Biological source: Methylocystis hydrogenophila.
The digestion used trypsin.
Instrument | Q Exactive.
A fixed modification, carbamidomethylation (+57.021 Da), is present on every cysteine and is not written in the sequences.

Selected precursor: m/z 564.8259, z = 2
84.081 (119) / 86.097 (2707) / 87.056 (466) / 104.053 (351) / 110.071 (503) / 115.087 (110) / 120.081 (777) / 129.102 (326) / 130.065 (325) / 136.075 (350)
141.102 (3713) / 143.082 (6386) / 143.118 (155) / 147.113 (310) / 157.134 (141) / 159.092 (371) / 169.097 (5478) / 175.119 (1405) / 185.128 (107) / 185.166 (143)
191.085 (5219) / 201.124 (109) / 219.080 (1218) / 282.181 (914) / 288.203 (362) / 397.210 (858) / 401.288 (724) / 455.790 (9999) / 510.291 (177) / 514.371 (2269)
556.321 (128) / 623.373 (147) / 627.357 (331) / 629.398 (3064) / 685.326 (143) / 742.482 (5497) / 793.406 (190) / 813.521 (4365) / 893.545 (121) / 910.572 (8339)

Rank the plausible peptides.
SMPALDLLIR
Estimated confidence: 0.99

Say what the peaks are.
455.790: y8^2+, 910.572: y8, 742.482: y6, 169.097: PA internal, 191.085: a2, 813.521: y7, 141.102: PA-CO internal, 629.398: y5, 86.097: imm L/I, 514.371: y4, 175.119: y1, 219.080: b2, 282.181: PAL internal, 397.210: PALD internal, 401.288: y3, 288.203: y2, 104.053: imm M, 510.291: PALDL internal, 623.373: PALDLL internal, 157.134: AL-CO internal, 893.545: y8-NH3, 185.128: AL internal

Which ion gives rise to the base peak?
That peak, m/z 455.790, is y8^2+: the last 8 residues (PALDLLIR), charge 2+.

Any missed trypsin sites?
No.

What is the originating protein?
DNA-binding protein (LMG27198_18000, A0A9W6GTU0, Methylocystis echinoides), residues 157 to 166; it is shared, with other genes numbering 2.

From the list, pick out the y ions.
y1, y2, y3, y4, y5, y6, y7 and y8.